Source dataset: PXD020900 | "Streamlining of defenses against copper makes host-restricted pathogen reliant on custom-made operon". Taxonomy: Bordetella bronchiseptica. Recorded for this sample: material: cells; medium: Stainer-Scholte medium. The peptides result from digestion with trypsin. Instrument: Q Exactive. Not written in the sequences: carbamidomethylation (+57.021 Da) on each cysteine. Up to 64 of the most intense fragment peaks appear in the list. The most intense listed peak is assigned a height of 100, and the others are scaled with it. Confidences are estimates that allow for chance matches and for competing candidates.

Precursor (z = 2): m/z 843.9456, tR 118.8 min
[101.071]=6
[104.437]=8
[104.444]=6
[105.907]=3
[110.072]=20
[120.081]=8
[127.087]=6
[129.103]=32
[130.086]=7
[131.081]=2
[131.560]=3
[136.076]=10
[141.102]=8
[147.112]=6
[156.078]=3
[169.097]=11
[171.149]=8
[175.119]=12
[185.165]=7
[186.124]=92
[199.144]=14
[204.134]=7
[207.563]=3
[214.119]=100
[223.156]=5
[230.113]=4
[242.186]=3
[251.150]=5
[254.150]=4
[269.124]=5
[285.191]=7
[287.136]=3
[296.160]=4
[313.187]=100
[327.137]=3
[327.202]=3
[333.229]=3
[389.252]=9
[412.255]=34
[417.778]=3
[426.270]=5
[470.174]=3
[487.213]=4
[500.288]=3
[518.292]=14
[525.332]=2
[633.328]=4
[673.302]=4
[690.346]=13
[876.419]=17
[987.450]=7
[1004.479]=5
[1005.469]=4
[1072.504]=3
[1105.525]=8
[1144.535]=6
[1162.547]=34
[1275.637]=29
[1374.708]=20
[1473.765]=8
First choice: NVVVIGTQWGDEGKGK
P(correct): 99%
Mods: none | Formula: C74H119N21O24 | Calculated mass: 1685.8737 Da | Matched intensity: 79% | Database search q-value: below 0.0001 | Source protein: Adenylosuccinate synthetase (purA, Q7WHP1) | Residues: 8-23 | Neutral mass: 1685.877 Da | Order not shown by the fragments: N1-V2, G13-K14
Ions assigned:
101.07 → immonium Q
129.10 → y1-18
130.09 → y1-17
147.11 → y1
171.15 → internal VV-28
186.12 → a2
199.14 → internal VV
204.13 → y2
214.12 → b2
230.11 → internal TQ
269.12 → internal GTQ-18
285.19 → a3
287.14 → internal GTQ
296.16 → b3-17
313.19 → b3
389.25 → y4
412.26 → b4
500.29 → y5-18
518.29 → y5
633.33 → y6
690.35 → y7
876.42 → y8
987.45 → y9-17
1004.48 → y9
1105.53 → y10
1144.54 → y11-18
1162.55 → y11
1275.64 → y12
1374.71 → y13
1473.77 → y14